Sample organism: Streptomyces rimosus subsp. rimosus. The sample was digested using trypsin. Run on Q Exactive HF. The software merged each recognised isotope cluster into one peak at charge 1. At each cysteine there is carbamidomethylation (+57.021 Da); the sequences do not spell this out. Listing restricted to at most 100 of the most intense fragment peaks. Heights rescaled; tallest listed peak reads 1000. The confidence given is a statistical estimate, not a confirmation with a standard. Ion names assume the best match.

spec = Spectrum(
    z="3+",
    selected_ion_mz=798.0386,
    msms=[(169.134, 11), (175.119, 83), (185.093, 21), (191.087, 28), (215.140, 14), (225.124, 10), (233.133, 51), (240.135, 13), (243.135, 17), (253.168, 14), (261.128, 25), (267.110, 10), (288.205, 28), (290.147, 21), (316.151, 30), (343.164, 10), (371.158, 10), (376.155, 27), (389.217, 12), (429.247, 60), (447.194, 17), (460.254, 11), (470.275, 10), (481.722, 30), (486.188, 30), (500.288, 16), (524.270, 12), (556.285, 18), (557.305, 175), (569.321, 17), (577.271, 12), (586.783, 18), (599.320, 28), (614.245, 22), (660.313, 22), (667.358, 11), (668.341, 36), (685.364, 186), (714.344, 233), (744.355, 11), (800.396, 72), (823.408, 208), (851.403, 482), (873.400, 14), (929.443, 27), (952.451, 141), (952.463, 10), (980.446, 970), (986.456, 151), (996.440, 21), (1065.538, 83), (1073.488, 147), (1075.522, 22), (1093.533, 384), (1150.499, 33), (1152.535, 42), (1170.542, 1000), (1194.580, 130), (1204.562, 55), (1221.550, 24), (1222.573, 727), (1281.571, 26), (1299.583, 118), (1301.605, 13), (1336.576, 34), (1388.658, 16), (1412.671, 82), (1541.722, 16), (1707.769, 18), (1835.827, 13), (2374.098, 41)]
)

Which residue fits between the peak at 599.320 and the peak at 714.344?
The residue mass of aspartate (D) is 115.027, which matches the gap of 115.024.

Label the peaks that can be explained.
175.119	y1
290.147	y2
389.217	y3
460.254	y4
557.305	y5
685.364	y6
800.396	y7
929.443	y8
986.456	y9
1073.488	y10
1170.542	y11
1299.583	y12
1412.671	y13
1541.722	y14
470.275	b4
599.320	b5
714.344	b6
851.403	b7
980.446	b8
1093.533	b9
1222.573	b10
660.313	b11++
1835.827	b16
667.358	y6-H2O
668.341	y6-NH3
1152.535	y11-H2O
1281.571	y12-H2O
253.168	b2-NH3
481.722	b8-H2O++
1075.522	b9-H2O
1204.562	b10-H2O
1301.605	b11-H2O
1388.658	b12-H2O
823.408	a7
952.451	a8
1065.538	a9
1194.580	a10
185.093	internal PS
215.140	internal EL-CO
225.124	internal EL-H2O
243.135	internal EL
267.110	internal HE
371.158	internal EPSG
486.188	internal PSGED
614.245	internal PSGEDQ

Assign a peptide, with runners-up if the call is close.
{"LRAEEDHELEPSGEDQPAVDR": 0.99}

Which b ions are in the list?
b4, b5, b6, b7, b8, b9, b10, b11 and b16.

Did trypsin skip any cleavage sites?
Yes: after R2 (1 in all).

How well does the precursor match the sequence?
Taking 798.0386 as the calculated m/z, the error equals 0.0 ppm.